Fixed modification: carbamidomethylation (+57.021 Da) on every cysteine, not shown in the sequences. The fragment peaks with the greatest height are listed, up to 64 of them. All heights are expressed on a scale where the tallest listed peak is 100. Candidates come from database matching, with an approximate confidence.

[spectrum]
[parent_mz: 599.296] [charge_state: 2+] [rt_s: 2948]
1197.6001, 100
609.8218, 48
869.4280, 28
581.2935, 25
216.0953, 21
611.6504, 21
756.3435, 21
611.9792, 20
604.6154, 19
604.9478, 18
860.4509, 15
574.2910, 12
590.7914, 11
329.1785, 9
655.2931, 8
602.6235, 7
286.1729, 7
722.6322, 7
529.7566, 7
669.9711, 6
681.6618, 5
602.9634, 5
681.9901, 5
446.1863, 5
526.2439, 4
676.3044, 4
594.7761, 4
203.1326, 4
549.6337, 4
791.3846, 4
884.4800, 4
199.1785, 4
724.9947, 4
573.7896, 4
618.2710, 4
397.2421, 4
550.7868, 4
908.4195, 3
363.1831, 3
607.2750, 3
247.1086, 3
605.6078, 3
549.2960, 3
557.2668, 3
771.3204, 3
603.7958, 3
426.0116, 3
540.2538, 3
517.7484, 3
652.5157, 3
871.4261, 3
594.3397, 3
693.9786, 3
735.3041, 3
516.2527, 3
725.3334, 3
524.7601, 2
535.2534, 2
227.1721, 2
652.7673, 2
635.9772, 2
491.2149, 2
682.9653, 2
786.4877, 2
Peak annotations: y_3 (363.1831) | y_4 (526.2439) | y_5 (655.2931) | y_6 (756.3435) | y_7 (869.4280) | b_2 (216.0953) | b_3 (329.1785) | y_9-NH3²⁺ (540.2538) | prec-NH3²⁺ (590.7914)
Interpretation: TNIITEYTDK (probable, 90%)
Molecular formula: C52H84N12O20; Cleavages seen: 6 of 9; Measured neutral mass: 1196.577 Da; Residues the ladder does not order: T1-N2, T8-K10

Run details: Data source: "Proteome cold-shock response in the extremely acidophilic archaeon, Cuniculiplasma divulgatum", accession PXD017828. The biological source of the sample is Cuniculiplasma divulgatum. Proteins were cut into peptides with trypsin.